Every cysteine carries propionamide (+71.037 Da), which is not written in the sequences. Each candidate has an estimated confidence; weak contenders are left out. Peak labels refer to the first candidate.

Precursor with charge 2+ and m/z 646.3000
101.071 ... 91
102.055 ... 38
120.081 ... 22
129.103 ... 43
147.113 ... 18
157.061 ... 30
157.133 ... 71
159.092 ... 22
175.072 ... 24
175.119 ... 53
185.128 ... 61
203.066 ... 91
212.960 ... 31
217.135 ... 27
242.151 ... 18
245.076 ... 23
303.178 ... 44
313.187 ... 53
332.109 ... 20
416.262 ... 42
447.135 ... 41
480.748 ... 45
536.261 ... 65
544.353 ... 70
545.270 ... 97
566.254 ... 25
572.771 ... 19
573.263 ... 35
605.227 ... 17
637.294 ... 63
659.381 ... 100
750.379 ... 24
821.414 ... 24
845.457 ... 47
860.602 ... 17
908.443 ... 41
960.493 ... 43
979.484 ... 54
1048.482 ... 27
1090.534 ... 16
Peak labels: 175.119 -> y1, 303.178 -> y2, 416.262 -> y3, 544.353 -> y4, 659.381 -> y5, 845.457 -> y6, 960.493 -> y7, 480.748 -> y7++, 545.270 -> y8++, 203.066 -> b2, 332.109 -> b3, 447.135 -> b4, 536.261 -> y8-H2O++, 175.072 -> a2, 637.294 -> precursor-H2O++, 242.151 -> int. IQ, 245.076 -> int. DE, 101.071 -> imm. Q, 102.055 -> imm. E, 159.092 -> imm. W
Suggested sequence: SDEDWDKIQR
Certainty: 99%
Also possible: none
Elemental formula: C54H82N16O21
Share of listed intensity explained: 61%
Cleavage: one end was not made by the enzyme
Residues whose order the peaks leave open: S1-D2

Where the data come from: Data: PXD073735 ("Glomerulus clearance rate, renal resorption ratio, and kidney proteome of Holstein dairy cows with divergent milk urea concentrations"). Derived from Bos taurus. The digesting enzyme was trypsin. MS used: Q Exactive HF.